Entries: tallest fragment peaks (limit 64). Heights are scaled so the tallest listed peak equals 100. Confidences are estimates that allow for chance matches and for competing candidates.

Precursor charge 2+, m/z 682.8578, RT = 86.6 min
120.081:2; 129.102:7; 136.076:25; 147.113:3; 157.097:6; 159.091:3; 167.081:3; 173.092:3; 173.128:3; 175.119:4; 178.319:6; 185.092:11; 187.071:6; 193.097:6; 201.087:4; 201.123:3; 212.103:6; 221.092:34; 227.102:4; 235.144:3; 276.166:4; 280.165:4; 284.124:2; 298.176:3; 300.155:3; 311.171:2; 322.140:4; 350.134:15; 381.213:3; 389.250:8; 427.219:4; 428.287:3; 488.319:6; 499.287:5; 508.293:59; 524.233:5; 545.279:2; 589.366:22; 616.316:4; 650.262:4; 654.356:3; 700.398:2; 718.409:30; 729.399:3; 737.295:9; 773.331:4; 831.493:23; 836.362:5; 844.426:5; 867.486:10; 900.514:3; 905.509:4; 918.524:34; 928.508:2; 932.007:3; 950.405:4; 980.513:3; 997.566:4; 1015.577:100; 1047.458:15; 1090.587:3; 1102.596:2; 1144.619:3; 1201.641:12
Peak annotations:
175.119,y1
276.166,y2
389.250,y3
488.319,y4
589.366,y5
718.409,y6
831.493,y7
918.524,y8
1015.577,y9
508.293,y9(2+)
1144.619,y10
1201.641,y11
221.092,b2
350.134,b3
700.398,y6-H2O
900.514,y8-H2O
997.566,y9-H2O
499.287,y9-H2O(2+)
193.097,a2
322.140,a3
157.097,internal PS-CO
167.081,internal PS-H2O
173.128,internal SL-CO
185.092,internal PS
187.071,internal GE
201.123,internal SL
227.102,internal EP
280.165,internal PSL-H2O
284.124,internal GEP
298.176,internal PSL
427.219,internal EPSL
136.076,immonium Y
Top candidate: YGEPSLETVLTR
Confidence in the match: 75%
Close rivals: YGEPSIETVLTR (prob. 25%)
Neutral mass: 1363.701 Da

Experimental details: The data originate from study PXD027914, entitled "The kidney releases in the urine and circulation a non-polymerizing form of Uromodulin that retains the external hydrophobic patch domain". Peptides were generated by digestion with trypsin. The experiment used HCD for fragmentation.